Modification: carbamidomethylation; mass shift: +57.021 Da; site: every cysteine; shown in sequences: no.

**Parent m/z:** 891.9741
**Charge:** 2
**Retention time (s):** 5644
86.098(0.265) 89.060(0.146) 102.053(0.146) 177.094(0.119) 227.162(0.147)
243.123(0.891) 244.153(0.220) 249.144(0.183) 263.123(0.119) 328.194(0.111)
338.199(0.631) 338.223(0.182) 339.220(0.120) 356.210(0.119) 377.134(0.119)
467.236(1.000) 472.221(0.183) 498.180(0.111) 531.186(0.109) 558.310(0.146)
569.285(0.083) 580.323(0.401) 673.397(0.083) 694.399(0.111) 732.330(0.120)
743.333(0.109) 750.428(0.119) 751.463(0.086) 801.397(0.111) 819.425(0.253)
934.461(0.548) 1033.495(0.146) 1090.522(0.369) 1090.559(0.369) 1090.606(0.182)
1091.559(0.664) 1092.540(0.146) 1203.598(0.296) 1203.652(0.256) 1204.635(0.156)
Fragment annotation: 558.310: y5 | 819.425: y7 | 934.461: y8 | 1090.559: y10 | 1203.652: y11 | 338.199: b3 | 580.323: b5 | 750.428: b7 | 86.098: immonium L/I | 102.053: immonium E
Candidate: [-17.0265]-QILELIGVDFNLNSPK
Est. probability: 90%
Mods: cyclisation to pyroglutamate on the N-terminus; Molecular formula: C82H131N19O25; Precursor mass error: -12.7 ppm; Matched intensity: 32%; Protein match: DNA polymerase I (polA, P56105); Precursor neutral mass: 1781.934 Da; Order taken from the database: Q1-L3, E4-L5, F10-N11, L12-K16

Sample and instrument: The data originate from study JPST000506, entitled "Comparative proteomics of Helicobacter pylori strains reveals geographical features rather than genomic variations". Sample details: organism: Helicobacter pylori. Protease used: trypsin.